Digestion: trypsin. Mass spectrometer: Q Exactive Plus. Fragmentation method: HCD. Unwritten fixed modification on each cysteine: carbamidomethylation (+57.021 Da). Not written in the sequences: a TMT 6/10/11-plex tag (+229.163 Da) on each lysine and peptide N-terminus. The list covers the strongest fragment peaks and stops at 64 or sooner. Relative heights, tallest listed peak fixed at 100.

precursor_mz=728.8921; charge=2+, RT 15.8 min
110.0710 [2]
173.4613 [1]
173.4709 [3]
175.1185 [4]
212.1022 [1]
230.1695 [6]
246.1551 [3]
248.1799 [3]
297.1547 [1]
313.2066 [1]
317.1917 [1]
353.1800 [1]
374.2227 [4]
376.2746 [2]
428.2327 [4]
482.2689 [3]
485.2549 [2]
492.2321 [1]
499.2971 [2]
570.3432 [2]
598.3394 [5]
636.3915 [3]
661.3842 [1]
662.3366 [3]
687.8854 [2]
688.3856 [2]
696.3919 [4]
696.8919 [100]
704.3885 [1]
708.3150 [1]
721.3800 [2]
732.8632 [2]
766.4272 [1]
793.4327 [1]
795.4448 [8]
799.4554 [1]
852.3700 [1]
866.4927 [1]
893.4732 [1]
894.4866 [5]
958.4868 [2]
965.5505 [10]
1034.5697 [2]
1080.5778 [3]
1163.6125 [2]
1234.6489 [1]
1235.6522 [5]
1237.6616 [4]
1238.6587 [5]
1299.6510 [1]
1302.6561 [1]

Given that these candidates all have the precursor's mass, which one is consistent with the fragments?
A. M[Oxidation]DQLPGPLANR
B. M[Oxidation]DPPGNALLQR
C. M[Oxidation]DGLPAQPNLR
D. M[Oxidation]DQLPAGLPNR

Choose C, M[Oxidation]DGLPAQPNLR. b and y ions matched to peaks: 5 for A, 4 for B, 8 for C and 6 for D.

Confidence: secure, 99%
Interpreted peaks: 175.1185 [y1]; 230.1695 [whole tag]; 428.2327 [b2-CH4SO]; 482.2689 [y4-NH3]; 485.2549 [b3-CH4SO]; 492.2321 [b2]; 499.2971 [y4]; 598.3394 [b4-CH4SO]; 662.3366 [b4]; 696.8919 [precursor-CH4SO++]; 766.4272 [b6-CH4SO]; 795.4448 [y7]; 894.4866 [b7-CH4SO]; 958.4868 [b7]; 965.5505 [y9]; 1080.5778 [y10]